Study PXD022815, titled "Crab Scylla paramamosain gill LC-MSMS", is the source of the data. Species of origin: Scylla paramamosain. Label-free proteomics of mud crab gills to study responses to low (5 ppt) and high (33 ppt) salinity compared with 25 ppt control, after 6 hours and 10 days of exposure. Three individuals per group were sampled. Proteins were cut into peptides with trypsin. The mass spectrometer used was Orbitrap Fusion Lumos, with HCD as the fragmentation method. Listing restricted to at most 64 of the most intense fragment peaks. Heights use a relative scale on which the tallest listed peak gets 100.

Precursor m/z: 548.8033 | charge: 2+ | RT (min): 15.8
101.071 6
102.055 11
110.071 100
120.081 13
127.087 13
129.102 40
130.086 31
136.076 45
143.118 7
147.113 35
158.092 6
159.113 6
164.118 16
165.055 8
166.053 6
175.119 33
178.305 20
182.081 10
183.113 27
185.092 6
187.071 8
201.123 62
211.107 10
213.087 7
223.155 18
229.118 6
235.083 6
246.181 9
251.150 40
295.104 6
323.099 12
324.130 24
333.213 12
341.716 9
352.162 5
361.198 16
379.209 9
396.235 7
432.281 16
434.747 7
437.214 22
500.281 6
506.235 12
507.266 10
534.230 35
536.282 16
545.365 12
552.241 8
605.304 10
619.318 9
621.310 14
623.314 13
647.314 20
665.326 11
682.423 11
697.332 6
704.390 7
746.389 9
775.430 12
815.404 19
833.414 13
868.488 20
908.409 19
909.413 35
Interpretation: EVGEHLVSVK
How sure: 99%
Modifications: none
Formula: C48H81N13O16
Calculated mass: 1095.5924 Da
Mass error: -0.3 ppm
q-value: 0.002
Residues whose order the peaks leave open: E1-V2, G3-E4
Annotated peaks:
ion	m/z
y1	147.113
y2	246.181
y3	333.213
y4	432.281
y5	545.365
y6	682.423
y6^2+	341.716
y8	868.488
y8^2+	434.747
b2	229.118
b5	552.241
b6	665.326
y1-H2O	129.102
y1-NH3	130.086
b2-H2O	211.107
b5-H2O	534.230
b6-H2O	647.314
b7-H2O	746.389
b8-H2O	833.414
a1	102.055
a2	201.123
int(GE)	187.071
int(HL-CO)	223.155
int(HL)	251.150
int(GEH)	324.130
int(GEHL)	437.214
imm H	110.071